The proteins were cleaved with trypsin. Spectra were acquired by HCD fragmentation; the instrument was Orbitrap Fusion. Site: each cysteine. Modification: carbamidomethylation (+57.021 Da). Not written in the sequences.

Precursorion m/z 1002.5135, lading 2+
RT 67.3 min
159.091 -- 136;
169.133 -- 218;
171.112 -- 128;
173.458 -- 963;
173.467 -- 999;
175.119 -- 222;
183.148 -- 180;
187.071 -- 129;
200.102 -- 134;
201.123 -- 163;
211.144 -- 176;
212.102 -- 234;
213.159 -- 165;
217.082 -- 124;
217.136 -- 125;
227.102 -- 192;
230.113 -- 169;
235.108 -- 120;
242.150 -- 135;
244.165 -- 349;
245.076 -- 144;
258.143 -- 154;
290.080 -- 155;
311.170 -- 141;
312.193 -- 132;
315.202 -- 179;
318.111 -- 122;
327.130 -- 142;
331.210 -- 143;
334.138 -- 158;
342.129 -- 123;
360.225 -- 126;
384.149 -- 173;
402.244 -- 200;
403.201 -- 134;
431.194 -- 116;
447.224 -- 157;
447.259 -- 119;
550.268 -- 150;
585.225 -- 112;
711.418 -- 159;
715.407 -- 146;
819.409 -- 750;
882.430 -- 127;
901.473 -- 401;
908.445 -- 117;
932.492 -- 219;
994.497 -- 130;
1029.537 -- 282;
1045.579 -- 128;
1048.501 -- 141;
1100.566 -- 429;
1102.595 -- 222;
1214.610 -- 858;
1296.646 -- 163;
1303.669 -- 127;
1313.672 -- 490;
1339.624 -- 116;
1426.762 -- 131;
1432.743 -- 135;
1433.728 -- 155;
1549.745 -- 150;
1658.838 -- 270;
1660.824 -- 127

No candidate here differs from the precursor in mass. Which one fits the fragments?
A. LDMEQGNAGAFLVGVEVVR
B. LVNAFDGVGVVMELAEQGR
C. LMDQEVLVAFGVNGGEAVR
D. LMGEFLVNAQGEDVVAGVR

The answer is D, LMGEFLVNAQGEDVVAGVR. The b and y ion matches total 1 for A, 2 for B, 1 for C and 11 for D.

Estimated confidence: very high
Fragment ions: 175.119 (y(1)); 217.136 (a(2)); 318.111 (int(MGE)); 331.210 (y(3)); 334.138 (int(GEF)); 360.225 (int(FLV)); 402.244 (y(4)); 403.201 (a(4)); 431.194 (b(4)); 447.224 (int(GEFL)); 715.407 (y(7)); 901.473 (y(9)); 1029.537 (y(10)); 1100.566 (y(11)); 1214.610 (y(12)); 1296.646 (y(13)-NH3); 1313.672 (y(13)); 1426.762 (y(14))